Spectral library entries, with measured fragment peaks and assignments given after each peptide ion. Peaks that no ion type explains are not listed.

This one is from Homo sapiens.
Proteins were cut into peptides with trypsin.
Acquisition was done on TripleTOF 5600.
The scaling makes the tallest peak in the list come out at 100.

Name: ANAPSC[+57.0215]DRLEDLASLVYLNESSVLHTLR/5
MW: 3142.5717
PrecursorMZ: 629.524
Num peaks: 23
136.075 73 Y immonium
186.087 82 b(2)
201.124 29 internal-SL
257.124 36 b(3)
288.201 37 y(2)
389.250 37 y(3)
512.281 23 y(9)-H2O^2
526.308 82 y(4)
578.314 63 y(10)^2
639.400 87 y(5)
671.818 30 b(12)^2
716.397 95 y(12)^2
738.458 45 y(6)
741.837 79 b(14)-H2O^2
750.836 42 b(14)^2
765.909 23 y(13)^2
825.493 100 y(7)
912.528 59 y(8)
1041.569 50 y(9)
1155.613 32 y(10)
1229.515 32 b(11)
1244.590 21 b(23)-NH3^2
1268.713 54 y(11)
Posterior probability: 99%

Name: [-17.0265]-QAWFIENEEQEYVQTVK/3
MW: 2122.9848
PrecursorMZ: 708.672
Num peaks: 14
86.096 18 L/I immonium
102.054 17 E immonium
120.080 46 F immonium
341.165 29 a(3)
369.162 100 b(3)
458.261 27 y(4)-NH3
475.293 41 y(4)
516.218 58 b(4)
574.347 27 y(5)
629.308 16 b(5)
737.417 45 y(6)
866.473 14 y(7)
977.507 12 y(8)-NH3
1123.549 14 y(9)
Posterior probability: 99%